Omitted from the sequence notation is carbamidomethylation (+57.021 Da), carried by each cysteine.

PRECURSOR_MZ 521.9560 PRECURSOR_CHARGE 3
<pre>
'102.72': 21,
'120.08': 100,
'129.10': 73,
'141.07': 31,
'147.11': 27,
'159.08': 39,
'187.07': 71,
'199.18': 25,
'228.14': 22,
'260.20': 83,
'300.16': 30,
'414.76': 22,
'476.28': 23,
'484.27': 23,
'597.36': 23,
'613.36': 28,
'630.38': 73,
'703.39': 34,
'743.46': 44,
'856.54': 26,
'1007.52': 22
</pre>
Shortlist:
1) ASKQWFINITDIK | 90%
Modified residues: none; Formula: C73H114N18O20; Theoretical neutral mass: 1562.8457 Da; Error: +0.3 ppm; Intensity explained: 52%; Bond coverage: 5 of 12; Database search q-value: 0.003; Protein match: Isoleucine--tRNA ligase, mitochondrial (IARS2, Q9NSE4); Species: Homo sapiens; Observed mass: 1562.846 Da; Residues the ladder does not order: A1-S2, K3-I7, N8-I9, T10-D11
Matched peaks: imm. F at 120.08, y1-H2O at 129.10, b2-H2O at 141.07, y1 at 147.11, b2 at 159.08, internal IN at 228.14, y2 at 260.20, y4 at 476.28, y6 at 703.39

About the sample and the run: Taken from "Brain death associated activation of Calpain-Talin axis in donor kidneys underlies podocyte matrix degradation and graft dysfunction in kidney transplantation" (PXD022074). Origin (species): Homo sapiens. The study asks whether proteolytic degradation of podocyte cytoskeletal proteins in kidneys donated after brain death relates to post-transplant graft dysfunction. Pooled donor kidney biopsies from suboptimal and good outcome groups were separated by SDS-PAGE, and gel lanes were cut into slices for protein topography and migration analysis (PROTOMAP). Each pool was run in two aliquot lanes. Conditions of this sample: run type: fraction series; material: kidney cortex biopsy, pooled; fraction: gel slice 07. Cleavage enzyme: trypsin. MS used: Q Exactive HF.